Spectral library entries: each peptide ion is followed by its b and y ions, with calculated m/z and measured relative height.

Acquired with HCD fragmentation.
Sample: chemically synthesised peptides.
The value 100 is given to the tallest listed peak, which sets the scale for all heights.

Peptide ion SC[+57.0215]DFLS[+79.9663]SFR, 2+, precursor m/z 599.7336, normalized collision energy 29
175.119	39 (y1)
248.070	80 (b2)
322.187	29 (y2)
363.097	100 (b3)
510.165	20 (b4)
576.218	23 (y4)
689.302	42 (y5)
836.370	35 (y6)
951.397	62 (y7)

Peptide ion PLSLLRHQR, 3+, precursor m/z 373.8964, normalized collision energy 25
175.119	5 (y1)
211.144	5 (b2)
355.214	2 (y5++)
411.756	4 (y6++)
440.236	3 (y3)
455.272	100 (y7++)
511.815	95 (y8++)

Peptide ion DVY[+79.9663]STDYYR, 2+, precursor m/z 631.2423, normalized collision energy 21
175.119	6 (y1)
215.103	36 (b2)
338.182	10 (y2)
458.132	26 (b3)
501.246	9 (y3)
524.195	5 (y7++)
545.164	5 (b4)
573.729	7 (y8++)
616.273	14 (y4)
717.320	12 (y5)
761.239	4 (b6)
804.352	34 (y6)
924.302	3 (b7)
1047.382	100 (y7)

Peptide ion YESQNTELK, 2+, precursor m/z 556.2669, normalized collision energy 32
147.113	8 (y1)
260.197	11 (y2)
293.113	33 (b2)
380.145	3 (b3)
389.239	4 (y3)
490.287	8 (y4)
604.330	15 (y5)
732.389	8 (y6)
819.421	100 (y7)
948.463	24 (y8)

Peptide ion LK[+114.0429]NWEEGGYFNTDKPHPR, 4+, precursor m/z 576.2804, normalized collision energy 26
175.119	1 (y1)
272.172	5 (y2)
317.693	1 (y5++)
328.679	4 (b4++)
356.229	4 (b2)
371.193	5 (y9+++)
375.206	1 (y6++)
393.201	9 (b5++)
425.547	3 (y10+++)
425.730	3 (y7++)
444.555	3 (y11+++)
457.722	5 (b6++)
463.562	8 (y12+++)
470.272	8 (b3)
482.752	13 (y8++)
486.233	2 (b7++)
506.283	8 (y4)
506.576	2 (y13+++)
514.743	1 (b8++)
556.286	27 (y9++)
634.378	7 (y5)
637.817	15 (y10++)
656.351	25 (b4)
666.328	24 (y11++)
694.839	100 (y12++)
730.344	5 (y17+++)
749.405	3 (y6)
759.360	86 (y13++)
785.394	18 (b5)
823.882	5 (y14++)
850.453	2 (y7)
914.437	3 (b6)
964.496	3 (y8)
1028.480	3 (b8)

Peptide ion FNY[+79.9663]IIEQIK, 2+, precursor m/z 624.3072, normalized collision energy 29
147.113	26 (y1)
260.197	14 (y2)
262.119	36 (b2)
388.255	16 (y3)
505.148	65 (b3)
517.298	42 (y4)
550.773	26 (y8++)
618.232	28 (b4)
630.382	57 (y5)
731.316	8 (b5)
743.466	53 (y6)
986.496	100 (y7)
988.418	6 (b7)
1100.539	38 (y8)
1101.502	11 (b8)

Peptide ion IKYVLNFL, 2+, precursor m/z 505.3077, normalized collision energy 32
132.102	74 (y1)
242.186	31 (b2)
279.170	100 (y2)
366.226	9 (b6++)
405.250	22 (b3)
504.318	34 (b4)
617.402	23 (b5)
731.445	35 (b6)
878.513	19 (b7)
896.524	15 (y7)

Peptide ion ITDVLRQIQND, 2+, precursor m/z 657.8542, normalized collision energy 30
134.045	8 (y1)
215.139	76 (b2)
248.088	90 (y2)
330.166	54 (b3)
376.146	26 (y3)
413.743	16 (b7++)
429.234	26 (b4)
534.314	6 (b9++)
591.336	8 (b10++)
698.420	28 (b6)
773.390	52 (y6)
826.478	56 (b7)
886.474	64 (y7)
939.562	92 (b8)
985.543	22 (y8)
1067.621	100 (b9)
1100.569	92 (y9)
1201.617	42 (y10)

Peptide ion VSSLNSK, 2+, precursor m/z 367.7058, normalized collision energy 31
147.113	23 (y1)
187.108	12 (b2)
234.145	35 (y2)
348.188	39 (y3)
461.272	13 (y4)
548.304	45 (y5)
635.336	100 (y6)